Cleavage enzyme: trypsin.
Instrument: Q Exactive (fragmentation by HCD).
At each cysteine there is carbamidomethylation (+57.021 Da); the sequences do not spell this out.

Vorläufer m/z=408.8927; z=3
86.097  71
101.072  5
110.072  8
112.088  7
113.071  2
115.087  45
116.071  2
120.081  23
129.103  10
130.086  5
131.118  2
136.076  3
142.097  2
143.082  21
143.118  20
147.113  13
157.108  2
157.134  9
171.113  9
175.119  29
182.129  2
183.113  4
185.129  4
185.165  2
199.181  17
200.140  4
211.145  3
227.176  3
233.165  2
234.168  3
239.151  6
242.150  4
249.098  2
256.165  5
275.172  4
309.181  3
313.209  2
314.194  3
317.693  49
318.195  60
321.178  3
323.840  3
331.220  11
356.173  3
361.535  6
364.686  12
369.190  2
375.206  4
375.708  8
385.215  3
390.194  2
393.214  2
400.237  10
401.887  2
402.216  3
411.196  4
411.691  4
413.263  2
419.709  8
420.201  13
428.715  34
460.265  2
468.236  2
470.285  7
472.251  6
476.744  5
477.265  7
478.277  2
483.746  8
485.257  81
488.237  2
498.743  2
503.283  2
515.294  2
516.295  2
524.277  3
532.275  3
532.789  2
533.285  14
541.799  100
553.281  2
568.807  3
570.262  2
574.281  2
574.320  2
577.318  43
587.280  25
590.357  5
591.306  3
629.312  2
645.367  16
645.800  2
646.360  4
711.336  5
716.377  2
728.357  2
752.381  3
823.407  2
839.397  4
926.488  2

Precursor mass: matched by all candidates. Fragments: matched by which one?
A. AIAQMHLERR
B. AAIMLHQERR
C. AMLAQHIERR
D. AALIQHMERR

Choice D (AALIQHMERR). The counts of b and y ions that match are 7 for A, 8 for B, 4 for C and 12 for D.

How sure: near certain
Peak assignments:
y8++ 541.799
y7++ 485.257
immonium L/I 86.097
a2 115.087
y9++ 577.318
y6++ 428.715
y1 175.119
b2 143.082
int. LI-CO 199.181
y8-NH3++ 533.285
y6-NH3++ 420.201
y5++ 364.686
y2 331.220
int. AL-CO 157.134
y6-H2O++ 419.709
immonium H 110.072
immonium R-NH3 112.088
y8+++ 361.535
b3 256.165
y5-NH3 711.336
y7-NH3++ 476.744
immonium Q 101.072
int. AL 185.129
y6-NH3 839.397
y2-NH3 314.194
y9-NH3++ 568.807
int. LI 227.176
y5-NH3++ 356.173
y7+++ 323.840
y4 591.306
y9+++ 385.215
y8-H2O++ 532.789
y2-H2O 313.209
y1-H2O 157.108
y4-NH3 574.281
y5 728.357
y3 460.265
Likely also present: AVAALDGAK (2+), giving y1 147.113, b2 171.113, b3 242.150, y3 275.172, y5 503.283, y6 574.320